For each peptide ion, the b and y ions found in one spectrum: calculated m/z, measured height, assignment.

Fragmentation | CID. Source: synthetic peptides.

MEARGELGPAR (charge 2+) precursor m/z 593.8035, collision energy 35
175.1190 2 = y1
261.0904 2 = b2
273.1287 3 = b5²⁺
343.2088 1 = y3
400.2303 5 = y4
428.2434 1 = y8²⁺
463.7620 100 = y9²⁺
471.2291 2 = b9²⁺
488.2286 3 = b4
513.3143 15 = y5
528.2833 2 = y10²⁺
545.2501 1 = b5
674.2927 12 = b6
699.3784 11 = y7
787.3767 3 = b7
844.3982 5 = b8
1012.4880 6 = b10

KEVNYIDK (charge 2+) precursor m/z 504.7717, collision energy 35
147.1128 15 = y1
236.1317 3 = b4²⁺
258.1448 33 = b2
262.1397 17 = y2
269.6472 2 = y4²⁺
317.6634 12 = b5²⁺
326.6687 2 = y5²⁺
357.2133 40 = b3
374.2054 12 = b6²⁺
375.2238 18 = y3
376.2029 10 = y6²⁺
431.7189 31 = b7²⁺
440.7242 21 = y7²⁺
471.2562 18 = b4
538.2871 5 = y4
634.3195 5 = b5
652.3301 28 = y5
747.4036 25 = b6
751.3985 100 = y6
862.4305 30 = b7
880.4411 23 = y7

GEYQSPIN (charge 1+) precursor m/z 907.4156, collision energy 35
343.1976 83 = y3
350.1347 4 = b3
430.2296 47 = y4
478.1932 1 = b4
558.2882 10 = y5
565.2253 53 = b5
662.2780 6 = b6
721.3515 23 = y6
775.3621 100 = b7

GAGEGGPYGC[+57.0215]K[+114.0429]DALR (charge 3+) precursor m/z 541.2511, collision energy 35
186.0873 2 = b3
288.2030 1 = y2
315.1299 6 = b4
358.7061 3 = y5²⁺
359.2401 3 = y3
438.7214 3 = y6²⁺
467.2322 10 = y7²⁺
474.2671 4 = y4
597.2902 10 = y9²⁺
625.8010 20 = y10²⁺
632.2566 1 = b12²⁺
654.3117 72 = y11²⁺
689.2889 1 = b8
716.4050 1 = y5
718.8330 33 = y12²⁺
747.3437 100 = y13²⁺

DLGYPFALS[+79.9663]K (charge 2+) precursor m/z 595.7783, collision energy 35
229.1183 18 = b2
286.1397 23 = b3
314.1112 5 = y2
323.1540 1 = y5²⁺
371.6804 4 = y6²⁺
427.1952 4 = y3
449.2031 38 = b4
453.2121 4 = y7²⁺
481.7228 10 = y8²⁺
498.2323 14 = y4
538.2648 54 = y9²⁺
645.3008 6 = y5
693.3243 3 = b6
742.3535 100 = y6
764.3614 4 = b7
877.4454 5 = b8
905.4169 9 = y7
962.4383 33 = y8
1044.4438 10 = b9

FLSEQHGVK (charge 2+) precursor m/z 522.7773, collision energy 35
261.1598 15 = b2
303.2027 6 = y3
348.1918 3 = b3
392.7010 30 = y7²⁺
440.2616 8 = y4
449.7245 13 = b8²⁺
477.2344 1 = b4
568.3202 7 = y5
605.2930 2 = b5
697.3628 9 = y6
742.3519 6 = b6
784.3948 100 = y7
799.3734 2 = b7
897.4789 3 = y8
898.4418 11 = b8